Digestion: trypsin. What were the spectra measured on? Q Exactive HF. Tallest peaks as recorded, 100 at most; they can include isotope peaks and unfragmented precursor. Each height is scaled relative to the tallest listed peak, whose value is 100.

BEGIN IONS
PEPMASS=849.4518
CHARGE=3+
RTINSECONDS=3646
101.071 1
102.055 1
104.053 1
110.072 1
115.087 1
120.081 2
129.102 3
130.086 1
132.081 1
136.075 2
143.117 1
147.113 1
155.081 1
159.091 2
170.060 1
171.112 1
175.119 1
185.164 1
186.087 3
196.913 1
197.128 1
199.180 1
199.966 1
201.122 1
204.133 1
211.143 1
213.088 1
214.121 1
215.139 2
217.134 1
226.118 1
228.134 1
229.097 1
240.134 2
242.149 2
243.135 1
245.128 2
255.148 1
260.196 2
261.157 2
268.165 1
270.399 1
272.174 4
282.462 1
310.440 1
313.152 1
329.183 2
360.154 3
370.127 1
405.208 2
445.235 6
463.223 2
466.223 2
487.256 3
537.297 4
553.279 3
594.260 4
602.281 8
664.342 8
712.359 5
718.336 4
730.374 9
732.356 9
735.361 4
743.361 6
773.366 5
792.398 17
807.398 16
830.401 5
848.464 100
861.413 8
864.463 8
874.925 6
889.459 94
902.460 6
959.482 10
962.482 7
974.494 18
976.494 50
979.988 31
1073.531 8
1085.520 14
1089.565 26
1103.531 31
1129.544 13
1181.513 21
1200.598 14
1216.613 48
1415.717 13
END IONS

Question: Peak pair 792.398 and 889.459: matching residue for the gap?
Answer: Delta = 97.061; match: proline (P) (residue mass 97.053).

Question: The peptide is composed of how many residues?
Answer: Number of residues: 23.

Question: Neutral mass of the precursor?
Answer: Applying (m/z − 1.00728) × 3 yields 2545.334 Da.

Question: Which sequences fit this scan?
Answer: ELKPFDPFEILQLSPGASTSEIK
Probability correct: 0.99

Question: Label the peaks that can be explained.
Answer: 147.113 (y(1)) | 260.196 (y(2)) | 664.342 (y(6)) | 792.398 (y(8)) | 889.459 (y(9)) | 445.235 (y(9)²⁺) | 976.494 (y(10)) | 1089.565 (y(11)) | 243.135 (b(2)) | 730.374 (b(6)) | 974.494 (b(8)) | 1103.531 (b(9)) | 1216.613 (b(10)) | 1200.598 (b(22)²⁺) | 129.102 (y(1)-H2O) | 130.086 (y(1)-NH3) | 959.482 (y(10)-NH3) | 712.359 (b(6)-H2O) | 405.208 (b(7)-H2O²⁺) | 1085.520 (b(9)-H2O) | 102.055 (a(1)) | 215.139 (a(2)) | 155.081 (int. PG) | 201.122 (int. LS) | 213.088 (int. DP) | 217.134 (int. PF-CO) | 226.118 (int. PGA) | 242.149 (int. LQ) | 245.128 (int. PF) | 313.152 (int. SPGA) | 329.183 (int. QLS) | 360.154 (int. PFD) | 487.256 (int. PFEI) | 101.071 (Q immonium) | 120.081 (F immonium)

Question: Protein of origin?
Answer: J domain-containing protein (PPAR00522_LOCUS2560, A0A7S0YEK2, Polytomella parva), residues 106 to 128.